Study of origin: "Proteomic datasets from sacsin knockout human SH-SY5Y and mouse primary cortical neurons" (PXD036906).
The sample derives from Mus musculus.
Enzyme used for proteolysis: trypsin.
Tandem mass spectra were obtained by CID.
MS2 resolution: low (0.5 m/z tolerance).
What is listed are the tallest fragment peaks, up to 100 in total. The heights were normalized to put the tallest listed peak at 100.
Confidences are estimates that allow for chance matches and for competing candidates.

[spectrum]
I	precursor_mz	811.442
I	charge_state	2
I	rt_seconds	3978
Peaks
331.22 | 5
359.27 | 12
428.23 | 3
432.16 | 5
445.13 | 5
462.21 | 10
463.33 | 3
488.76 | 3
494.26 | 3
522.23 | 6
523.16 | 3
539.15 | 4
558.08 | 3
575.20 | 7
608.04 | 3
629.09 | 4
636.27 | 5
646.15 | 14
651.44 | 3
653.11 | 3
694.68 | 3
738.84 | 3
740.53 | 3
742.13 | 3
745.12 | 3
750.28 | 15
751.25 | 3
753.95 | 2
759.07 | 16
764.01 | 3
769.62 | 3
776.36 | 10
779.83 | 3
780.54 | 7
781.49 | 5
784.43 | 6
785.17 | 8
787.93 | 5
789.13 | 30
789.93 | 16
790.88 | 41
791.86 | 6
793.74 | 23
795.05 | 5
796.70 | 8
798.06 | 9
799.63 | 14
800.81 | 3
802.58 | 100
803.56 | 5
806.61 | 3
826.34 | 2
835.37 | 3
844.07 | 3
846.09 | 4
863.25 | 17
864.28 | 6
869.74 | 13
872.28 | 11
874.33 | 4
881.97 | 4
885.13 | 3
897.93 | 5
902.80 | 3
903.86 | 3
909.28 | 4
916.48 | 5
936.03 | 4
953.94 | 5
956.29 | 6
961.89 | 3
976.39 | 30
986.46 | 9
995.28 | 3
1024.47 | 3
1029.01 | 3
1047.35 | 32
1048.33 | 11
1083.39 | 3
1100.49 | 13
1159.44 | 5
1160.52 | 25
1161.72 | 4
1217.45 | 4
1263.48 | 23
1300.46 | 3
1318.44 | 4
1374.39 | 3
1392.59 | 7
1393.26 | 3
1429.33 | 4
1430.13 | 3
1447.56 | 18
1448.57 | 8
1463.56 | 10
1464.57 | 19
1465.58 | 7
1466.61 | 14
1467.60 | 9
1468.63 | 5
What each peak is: y4 462.21 | y5 575.20 | y6 646.15 | y8 872.28 | y9 986.46 | y10 1100.49 | y11 1263.48 | b2 522.23 | b3 636.27 | b4 750.28 | b5 863.25 | b6 976.39 | b7 1047.35 | b8 1160.52 | b9 1217.45 | b11 1447.56 | y4-NH3 445.13 | y5-NH3 558.08 | y10-NH3 1083.39 | b10-H2O 1300.46 | a5 835.37 | p-H2O++ 802.58 | y4 13C 463.33 | b2 13C 523.16 | b4 13C 751.25 | b5 13C 864.28 | b7 13C 1048.33 | b11 13C 1448.57
Leading candidate: [+229.1629]-EYNNLLALGTER (confident)
Mods: a TMT 6/10/11-plex tag on the N-terminus
Calculated mass: 1620.8674 Da
Bonds covered: 10 of 11
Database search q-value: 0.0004
Taxon: Mus musculus